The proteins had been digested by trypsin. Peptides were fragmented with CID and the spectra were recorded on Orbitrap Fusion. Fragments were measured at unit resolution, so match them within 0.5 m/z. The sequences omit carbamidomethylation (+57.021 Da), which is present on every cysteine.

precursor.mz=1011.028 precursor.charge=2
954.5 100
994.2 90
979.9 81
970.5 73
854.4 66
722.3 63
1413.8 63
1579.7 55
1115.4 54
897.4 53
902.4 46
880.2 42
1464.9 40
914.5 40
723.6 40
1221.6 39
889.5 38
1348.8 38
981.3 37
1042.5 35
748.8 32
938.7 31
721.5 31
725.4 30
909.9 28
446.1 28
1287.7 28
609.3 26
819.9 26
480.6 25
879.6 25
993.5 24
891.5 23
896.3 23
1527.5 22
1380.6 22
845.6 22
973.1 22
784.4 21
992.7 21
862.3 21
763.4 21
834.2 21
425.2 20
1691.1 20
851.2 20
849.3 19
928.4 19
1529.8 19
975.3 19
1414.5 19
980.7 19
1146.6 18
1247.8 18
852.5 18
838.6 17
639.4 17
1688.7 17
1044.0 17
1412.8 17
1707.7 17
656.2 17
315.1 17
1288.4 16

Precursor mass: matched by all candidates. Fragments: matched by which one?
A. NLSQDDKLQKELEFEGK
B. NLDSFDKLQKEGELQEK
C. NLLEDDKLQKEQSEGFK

Pick A, NLSQDDKLQKELEFEGK. Compare the matched b and y ions: 14 for A, 4 for B and 3 for C.

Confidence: 99%
Fragment matches: 315.1 is b3 | 425.2 is b4-18 | 609.3 is y5 | 656.2 is b6-17 | 722.3 is y6 | 784.4 is b7-17 | 851.2 is y7 | 896.3 is b8-18 | 897.4 is y15^2 or b8-17 | 914.5 is b8 | 954.5 is y16^2 | 1042.5 is b9 | 1348.8 is y11 | 1412.8 is b12 | 1688.7 is b14